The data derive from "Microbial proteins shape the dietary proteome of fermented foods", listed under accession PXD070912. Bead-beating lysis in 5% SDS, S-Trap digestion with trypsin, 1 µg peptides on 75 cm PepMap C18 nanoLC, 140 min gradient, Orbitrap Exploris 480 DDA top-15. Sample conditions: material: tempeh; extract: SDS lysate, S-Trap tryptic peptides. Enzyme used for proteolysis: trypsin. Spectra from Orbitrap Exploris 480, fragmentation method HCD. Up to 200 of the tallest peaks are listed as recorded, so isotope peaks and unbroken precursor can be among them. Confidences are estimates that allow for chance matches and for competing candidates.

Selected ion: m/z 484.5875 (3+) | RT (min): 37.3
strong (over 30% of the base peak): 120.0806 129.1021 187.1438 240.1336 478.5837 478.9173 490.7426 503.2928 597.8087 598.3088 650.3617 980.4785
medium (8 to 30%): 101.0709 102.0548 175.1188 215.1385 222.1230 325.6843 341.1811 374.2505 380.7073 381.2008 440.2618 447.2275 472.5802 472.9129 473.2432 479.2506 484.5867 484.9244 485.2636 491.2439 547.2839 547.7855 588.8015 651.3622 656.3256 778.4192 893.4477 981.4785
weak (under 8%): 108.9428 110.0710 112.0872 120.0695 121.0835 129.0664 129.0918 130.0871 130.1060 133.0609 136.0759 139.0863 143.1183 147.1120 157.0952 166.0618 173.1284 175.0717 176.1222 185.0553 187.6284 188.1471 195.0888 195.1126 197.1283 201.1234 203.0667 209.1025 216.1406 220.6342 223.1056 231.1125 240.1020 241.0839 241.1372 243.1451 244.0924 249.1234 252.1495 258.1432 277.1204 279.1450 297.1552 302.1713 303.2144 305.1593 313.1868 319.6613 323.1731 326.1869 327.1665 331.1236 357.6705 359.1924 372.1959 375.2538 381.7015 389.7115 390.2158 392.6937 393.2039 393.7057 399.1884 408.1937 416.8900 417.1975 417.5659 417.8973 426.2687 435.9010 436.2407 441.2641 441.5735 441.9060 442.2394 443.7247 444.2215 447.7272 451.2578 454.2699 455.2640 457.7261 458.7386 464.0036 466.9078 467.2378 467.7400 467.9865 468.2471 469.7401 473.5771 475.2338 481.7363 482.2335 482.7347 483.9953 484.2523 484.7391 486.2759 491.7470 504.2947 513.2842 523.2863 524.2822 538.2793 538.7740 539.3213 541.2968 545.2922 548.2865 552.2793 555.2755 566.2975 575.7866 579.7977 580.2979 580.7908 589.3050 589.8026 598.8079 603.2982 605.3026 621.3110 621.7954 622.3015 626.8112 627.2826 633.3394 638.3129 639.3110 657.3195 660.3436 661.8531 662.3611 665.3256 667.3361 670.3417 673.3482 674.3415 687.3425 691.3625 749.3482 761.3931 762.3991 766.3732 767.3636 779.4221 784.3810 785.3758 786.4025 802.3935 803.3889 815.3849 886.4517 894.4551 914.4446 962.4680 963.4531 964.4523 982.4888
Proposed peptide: EKTLSDQFEAKR
Confidence: 0.99
Explained intensity: 72%
Bond coverage: 11 of 11
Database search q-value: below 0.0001
Measured neutral mass: 1450.741 Da
Residues the ladder does not order: none
Assignments: 101.0709 = Q immonium | 102.0548 = a1 | 112.0872 = R-NH3 immonium | 120.0806 = F immonium | 121.0835 = F immonium M+1 | 173.1284 = int LS-CO | 175.0717 = int SD-CO | 175.1188 = y1 | 176.1222 = y1 M+1 | 185.0553 = int SD-H2O | 187.1438 = int TL-CO | 187.6284 = y3 2+ | 188.1471 = int TL-CO M+1 | 197.1283 = int TL-H2O | 201.1234 = int LS | 203.0667 = int SD | 215.1385 = int TL | 216.1406 = int TL M+1 | 240.1336 = b2-H2O | 241.1372 = b2-H2O M+1 | 243.1451 = y4-H2O 2+ | 244.0924 = int DQ | 249.1234 = int FE-CO | 252.1495 = y4 2+ | 258.1432 = b2 | 277.1204 = int FE | 302.1713 = int TLS | 303.2144 = y2 | 325.6843 = y5 2+ | 326.1869 = y5 2+ M+1 | 331.1236 = int SDQ | 341.1811 = b3-H2O | 359.1924 = b3 | 374.2505 = y3 | 375.2538 = y3 M+1 | 380.7073 = y6-H2O 2+ | 381.2008 = y6-NH3 2+ | 381.7015 = y6-NH3 2+ M+1 | 389.7115 = y6 2+ | 390.2158 = y6 2+ M+1 | 392.6937 = b7-H2O 2+ | 417.1975 = int TLSD | 441.5735 = y11 3+ | 441.9060 = y11 3+ M+1 | 442.2394 = y11 3+ M+2 | 447.2275 = y7 2+ | 447.7272 = y7 2+ M+1 | 454.2699 = b4-H2O | 475.2338 = b8 2+ | 478.5837 = p-H2O 3+ | 478.9173 = p-H2O 3+ M+1 | 479.2506 = p-H2O 3+ M+2 | 481.7363 = y8-H2O 2+ | 482.2335 = y8-NH3 2+ | 482.7347 = y8-NH3 2+ M+1 | 484.5867 = p 3+ | 484.9244 = p 3+ M+1 | 485.2636 = p 3+ M+2 | 490.7426 = y8 2+ | 491.2439 = y8 2+ M+1 | 491.7470 = y8 2+ M+2 | 503.2928 = y4 | 504.2947 = y4 M+1 | 538.2793 = y9-H2O 2+ | 538.7740 = y9-NH3 2+ | 541.2968 = b5-H2O | 547.2839 = y9 2+ | 547.7855 = y9 2+ M+1 | 548.2865 = y9 2+ M+2 | 588.8015 = y10-H2O 2+ | 589.3050 = y10-H2O 2+ M+1 | 589.8026 = y10-H2O 2+ M+2 | 597.8087 = y10 2+ | 598.3088 = y10 2+ M+1 | 598.8079 = y10 2+ M+2 | 633.3394 = y5-NH3 | 650.3617 = y5 | 651.3622 = y5 M+1 | 656.3256 = b6-H2O | 661.8531 = y11 2+ | 674.3415 = b6 | 761.3931 = y6-NH3 | 762.3991 = y6-NH3 M+1 | 778.4192 = y6 | 779.4221 = y6 M+1 | 784.3810 = b7-H2O | 802.3935 = b7 | 893.4477 = y7 | 894.4551 = y7 M+1 | 962.4680 = y8-H2O | 963.4531 = y8-NH3 | 964.4523 = y8-NH3 M+1 | 980.4785 = y8 | 981.4785 = y8 M+1 | 982.4888 = y8 M+2